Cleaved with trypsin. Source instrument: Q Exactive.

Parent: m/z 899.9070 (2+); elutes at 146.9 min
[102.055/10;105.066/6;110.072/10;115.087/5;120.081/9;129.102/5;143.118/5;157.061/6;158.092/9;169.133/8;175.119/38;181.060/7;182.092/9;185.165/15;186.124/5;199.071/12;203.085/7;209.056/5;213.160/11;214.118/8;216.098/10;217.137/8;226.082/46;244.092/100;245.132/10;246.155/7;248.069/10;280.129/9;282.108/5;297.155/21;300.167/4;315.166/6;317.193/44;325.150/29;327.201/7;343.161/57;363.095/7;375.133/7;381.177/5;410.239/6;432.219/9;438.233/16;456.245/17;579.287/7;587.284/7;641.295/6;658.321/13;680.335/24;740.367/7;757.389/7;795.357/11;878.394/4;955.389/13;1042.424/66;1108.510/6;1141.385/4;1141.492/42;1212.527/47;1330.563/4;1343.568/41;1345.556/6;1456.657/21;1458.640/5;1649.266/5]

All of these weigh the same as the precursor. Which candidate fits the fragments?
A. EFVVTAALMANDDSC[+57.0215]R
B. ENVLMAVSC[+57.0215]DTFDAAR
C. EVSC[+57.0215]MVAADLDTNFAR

B, peptide ENVLMAVSC[+57.0215]DTFDAAR. Per candidate, the matched b and y ions number 1 for A, 19 for B and 2 for C.

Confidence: 0.99
Peaks accounted for: 102.06 [a1]; 120.08 [imm F]; 158.09 [y1-NH3]; 175.12 [y1]; 185.17 [VL-CO internal]; 186.12 [NV-CO internal]; 203.09 [MA internal]; 213.16 [VL internal]; 214.12 [NV internal]; 216.10 [a2]; 217.14 [LM-CO internal]; 226.08 [b2-H2O]; 244.09 [b2]; 245.13 [LM internal]; 246.16 [y2]; 248.07 [SC[+57.0215] internal]; 300.17 [y3-NH3]; 315.17 [a3]; 317.19 [y3]; 325.15 [b3-H2O]; 327.20 [NVL internal]; 343.16 [b3]; 363.10 [SC[+57.0215]D internal]; 432.22 [y4]; 438.23 [b4-H2O]; 456.25 [b4]; 579.29 [y5]; 587.28 [b5]; 641.30 [b6-NH3]; 658.32 [b6]; 680.34 [y6]; 740.37 [b7-NH3]; 757.39 [b7]; 795.36 [y7]; 955.39 [y8]; 1042.42 [y9]; 1141.49 [y10]; 1212.53 [y11]; 1343.57 [y12]; 1456.66 [y13]